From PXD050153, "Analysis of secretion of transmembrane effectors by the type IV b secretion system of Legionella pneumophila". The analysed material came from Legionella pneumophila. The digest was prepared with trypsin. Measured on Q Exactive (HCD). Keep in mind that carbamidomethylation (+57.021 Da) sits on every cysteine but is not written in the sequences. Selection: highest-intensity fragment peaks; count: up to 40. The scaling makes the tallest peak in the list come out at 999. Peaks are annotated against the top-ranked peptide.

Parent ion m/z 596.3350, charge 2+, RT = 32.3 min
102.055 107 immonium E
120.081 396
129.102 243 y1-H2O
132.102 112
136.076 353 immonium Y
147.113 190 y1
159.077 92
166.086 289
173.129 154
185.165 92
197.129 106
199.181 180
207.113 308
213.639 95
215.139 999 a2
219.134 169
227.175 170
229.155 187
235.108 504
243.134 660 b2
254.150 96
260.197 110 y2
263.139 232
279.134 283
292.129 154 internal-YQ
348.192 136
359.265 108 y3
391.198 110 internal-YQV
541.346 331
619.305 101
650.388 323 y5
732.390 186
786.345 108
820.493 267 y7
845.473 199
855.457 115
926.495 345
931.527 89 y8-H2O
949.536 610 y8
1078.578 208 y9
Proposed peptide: IEEGIYQVLK
Estimated probability: 0.99
Chemical formula: C55H90N12O17
Error: +0.6 ppm
Intensity explained: 48%
Bonds covered: 7 of 9
Observed mass: 1190.655 Da